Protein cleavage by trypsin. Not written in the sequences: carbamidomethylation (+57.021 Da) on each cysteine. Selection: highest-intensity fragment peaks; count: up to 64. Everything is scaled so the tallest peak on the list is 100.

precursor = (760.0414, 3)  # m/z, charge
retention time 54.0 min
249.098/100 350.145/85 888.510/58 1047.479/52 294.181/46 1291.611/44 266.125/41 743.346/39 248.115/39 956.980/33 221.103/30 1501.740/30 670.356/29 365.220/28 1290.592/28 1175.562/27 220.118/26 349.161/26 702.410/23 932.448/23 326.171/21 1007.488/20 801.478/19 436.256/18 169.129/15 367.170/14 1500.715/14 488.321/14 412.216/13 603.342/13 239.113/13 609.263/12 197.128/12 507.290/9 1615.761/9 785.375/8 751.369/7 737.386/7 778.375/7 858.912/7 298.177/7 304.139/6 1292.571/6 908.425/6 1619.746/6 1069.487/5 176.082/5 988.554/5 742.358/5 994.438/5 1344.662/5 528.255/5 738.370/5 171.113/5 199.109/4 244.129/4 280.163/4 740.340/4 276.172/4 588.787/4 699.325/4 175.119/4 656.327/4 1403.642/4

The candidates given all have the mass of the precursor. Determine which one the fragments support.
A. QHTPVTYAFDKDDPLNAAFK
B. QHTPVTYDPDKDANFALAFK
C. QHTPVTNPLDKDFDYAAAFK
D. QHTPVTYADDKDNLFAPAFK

(C)
Count of matched b and y ions: 7 for A, 5 for B, 14 for C and 5 for D.

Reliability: 99%
Annotation:
b2-NH3	249.098
b3-NH3	350.145
y9	1047.479
y2	294.181
b2	266.125
b2-H2O	248.115
HT-H2O internal	221.103
y6	670.356
y3	365.220
y11	1290.592
y10	1175.562
b3-H2O	349.161
y8	932.448
PLD internal	326.171
y4	436.256
b3	367.170
y13	1500.715
PVTN internal	412.216
HT internal	239.113
PV internal	197.128
y5	507.290
y7	785.375
b7	778.375
TPV internal	298.177
y13-NH3(2+)	742.358
b13-H2O(2+)	738.370
TP-CO internal	171.113
TP internal	199.109
DK internal	244.129
TPV-H2O internal	280.163
y2-H2O	276.172
Probably mixed in: LTGM[Oxidation]SM[Oxidation]RVPTANVSVVDLTVR, charge 3, m/z 760.07; its peaks: y1 175.119, y5 603.342, y6 702.410, y7 801.478, y8 888.510, b8 908.425, b12 1291.611